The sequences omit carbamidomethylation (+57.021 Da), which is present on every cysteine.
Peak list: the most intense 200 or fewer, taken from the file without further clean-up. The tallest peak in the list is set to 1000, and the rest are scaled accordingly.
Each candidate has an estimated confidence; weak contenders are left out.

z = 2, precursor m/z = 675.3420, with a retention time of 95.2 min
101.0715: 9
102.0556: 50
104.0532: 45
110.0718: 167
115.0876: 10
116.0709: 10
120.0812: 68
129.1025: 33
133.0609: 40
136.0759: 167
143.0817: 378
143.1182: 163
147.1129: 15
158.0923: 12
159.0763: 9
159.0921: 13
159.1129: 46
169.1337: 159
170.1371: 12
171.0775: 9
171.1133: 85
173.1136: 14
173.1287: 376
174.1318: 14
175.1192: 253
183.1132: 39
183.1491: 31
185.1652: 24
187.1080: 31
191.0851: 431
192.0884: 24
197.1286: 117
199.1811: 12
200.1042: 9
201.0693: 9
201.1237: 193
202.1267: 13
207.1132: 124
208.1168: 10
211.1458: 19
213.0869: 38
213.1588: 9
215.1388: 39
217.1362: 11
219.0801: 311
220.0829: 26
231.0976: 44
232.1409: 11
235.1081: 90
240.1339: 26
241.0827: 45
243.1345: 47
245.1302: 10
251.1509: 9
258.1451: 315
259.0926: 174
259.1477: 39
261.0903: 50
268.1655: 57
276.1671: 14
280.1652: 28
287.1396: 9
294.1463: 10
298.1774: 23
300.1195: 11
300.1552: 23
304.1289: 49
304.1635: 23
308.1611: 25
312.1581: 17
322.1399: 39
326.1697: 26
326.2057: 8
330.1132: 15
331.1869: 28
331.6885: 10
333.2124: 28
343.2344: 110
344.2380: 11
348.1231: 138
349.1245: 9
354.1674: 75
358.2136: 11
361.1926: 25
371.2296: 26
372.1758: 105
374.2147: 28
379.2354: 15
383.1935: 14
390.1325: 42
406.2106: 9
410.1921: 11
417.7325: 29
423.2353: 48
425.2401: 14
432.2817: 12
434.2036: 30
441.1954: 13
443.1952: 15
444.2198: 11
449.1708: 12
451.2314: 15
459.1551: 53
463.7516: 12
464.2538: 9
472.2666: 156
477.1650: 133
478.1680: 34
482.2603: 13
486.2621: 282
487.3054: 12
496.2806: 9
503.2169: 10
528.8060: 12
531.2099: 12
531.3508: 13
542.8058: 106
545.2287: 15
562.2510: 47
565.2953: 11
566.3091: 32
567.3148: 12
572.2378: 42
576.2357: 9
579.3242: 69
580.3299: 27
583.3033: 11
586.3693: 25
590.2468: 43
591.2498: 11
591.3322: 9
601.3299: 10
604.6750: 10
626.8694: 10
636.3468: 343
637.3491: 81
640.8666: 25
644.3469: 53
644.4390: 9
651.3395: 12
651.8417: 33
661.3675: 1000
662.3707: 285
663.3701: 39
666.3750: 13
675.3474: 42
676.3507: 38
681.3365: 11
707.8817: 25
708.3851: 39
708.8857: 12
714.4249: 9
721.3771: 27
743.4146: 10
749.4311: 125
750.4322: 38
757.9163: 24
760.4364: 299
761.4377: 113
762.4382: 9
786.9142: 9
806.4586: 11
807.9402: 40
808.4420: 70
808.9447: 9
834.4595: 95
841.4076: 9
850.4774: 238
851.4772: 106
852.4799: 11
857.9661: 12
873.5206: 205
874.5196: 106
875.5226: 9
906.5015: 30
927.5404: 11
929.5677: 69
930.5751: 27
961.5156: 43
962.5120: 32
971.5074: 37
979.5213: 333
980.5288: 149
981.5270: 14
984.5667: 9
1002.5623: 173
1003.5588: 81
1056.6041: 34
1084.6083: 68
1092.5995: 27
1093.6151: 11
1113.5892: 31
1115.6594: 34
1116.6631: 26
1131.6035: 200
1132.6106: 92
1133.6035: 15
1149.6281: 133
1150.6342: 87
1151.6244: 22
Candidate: SMEELVPIFER - near certain
Formula: C60H96N14O19S; Monoisotopic mass: 1348.6697 Da; Precursor error: -0.2 ppm; Protein match: Xylose isomerase domain protein TIM barrel (Pden_1679, A1B2N2); Position in protein: 139-149; Protein's organism: Paracoccus denitrificans; Stretches of unproven order: S1-M2, P7-I8
Fragment ions: 175.1192: y1 | 304.1635: y2 | 451.2314: y3 | 661.3675: y5 | 331.1869: y5++ | 760.4364: y6 | 873.5206: y7 | 1002.5623: y8 | 1131.6035: y9 | 566.3091: y9++ | 219.0801: b2 | 348.1231: b3 | 477.1650: b4 | 590.2468: b5 | 158.0923: y1-NH3 | 434.2036: y3-NH3 | 644.3469: y5-NH3 | 743.4146: y6-NH3 | 1113.5892: y9-H2O | 201.0693: b2-H2O | 330.1132: b3-H2O | 459.1551: b4-H2O | 572.2378: b5-H2O | 191.0851: a2 | 449.1708: a4 | 562.2510: a5 | 675.3474: prec++ | 354.1674: internal-EEL-H2O | 358.2136: internal-PIF | 372.1758: internal-EEL | 390.1325: internal-MEE | 503.2169: internal-MEEL | 102.0556: E immonium | 104.0532: M immonium | 120.0812: F immonium | 192.0884: a2 13C | 220.0829: b2 13C | 331.6885: y5++ 13C | 349.1245: b3 13C | 478.1680: b4 13C | 591.2498: b5 13C | 662.3707: y5 13C | 663.3701: y5 13C2 | 761.4377: y6 13C | 762.4382: y6 13C2 | 874.5196: y7 13C | 875.5226: y7 13C2 | 1003.5588: y8 13C | 1132.6106: y9 13C

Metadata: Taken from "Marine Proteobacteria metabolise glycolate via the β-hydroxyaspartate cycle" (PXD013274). Species of origin: Paracoccus denitrificans PD1222. Sample details: strain: PD1222; material: cells; time: mid-exponential phase; extract: SDS lysate, tryptic peptides (SP3). Enzyme: trypsin. MS instrument: Q Exactive.